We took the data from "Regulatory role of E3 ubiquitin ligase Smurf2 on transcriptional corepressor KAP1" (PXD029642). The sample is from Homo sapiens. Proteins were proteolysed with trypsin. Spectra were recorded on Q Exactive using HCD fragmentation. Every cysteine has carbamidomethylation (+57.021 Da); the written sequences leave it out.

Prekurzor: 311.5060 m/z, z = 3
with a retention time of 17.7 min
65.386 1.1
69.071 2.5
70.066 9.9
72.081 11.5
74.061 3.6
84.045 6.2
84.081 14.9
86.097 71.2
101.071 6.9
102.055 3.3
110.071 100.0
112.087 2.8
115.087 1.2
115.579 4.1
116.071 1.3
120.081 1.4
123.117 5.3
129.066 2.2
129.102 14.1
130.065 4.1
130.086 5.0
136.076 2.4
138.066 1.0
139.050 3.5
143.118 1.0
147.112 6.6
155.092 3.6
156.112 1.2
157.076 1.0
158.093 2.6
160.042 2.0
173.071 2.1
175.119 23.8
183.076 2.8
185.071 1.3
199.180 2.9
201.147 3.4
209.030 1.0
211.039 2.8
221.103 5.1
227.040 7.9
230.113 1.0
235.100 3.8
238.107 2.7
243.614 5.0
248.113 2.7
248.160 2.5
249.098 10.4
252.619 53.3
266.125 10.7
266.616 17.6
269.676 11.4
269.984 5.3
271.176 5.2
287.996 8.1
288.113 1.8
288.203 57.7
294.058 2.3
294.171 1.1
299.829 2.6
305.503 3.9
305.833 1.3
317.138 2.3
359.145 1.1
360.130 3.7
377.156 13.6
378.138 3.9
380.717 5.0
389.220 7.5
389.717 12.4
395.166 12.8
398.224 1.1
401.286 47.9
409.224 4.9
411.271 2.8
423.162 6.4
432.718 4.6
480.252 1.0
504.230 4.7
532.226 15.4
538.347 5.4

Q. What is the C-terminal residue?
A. Arginine [R].

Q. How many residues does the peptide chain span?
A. 7 residues in total.

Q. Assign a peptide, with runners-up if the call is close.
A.
* HQEHILR, almost certain

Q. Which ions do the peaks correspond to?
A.
immonium H: 110.071
immonium L/I: 86.097
y2: 288.203
y3: 401.286
y1: 175.119
b4²⁺: 266.616
b4: 532.226
b3-H2O: 377.156
b3: 395.166
y6-NH3²⁺: 389.717
y4²⁺: 269.676
b2: 266.125
b2-NH3: 249.098
y6-H2O²⁺: 389.220
immonium Q: 101.071
immonium E-H2O: 84.045
y4: 538.347
y2-NH3: 271.176
a4: 504.230
b3-NH3: 378.138
precursor-H2O³⁺: 305.503
y3²⁺: 201.147
immonium E: 102.055
immonium R-NH3: 112.087
b2-H2O: 248.113
y1-NH3: 158.093
precursor-NH3³⁺: 305.833
y6²⁺: 398.224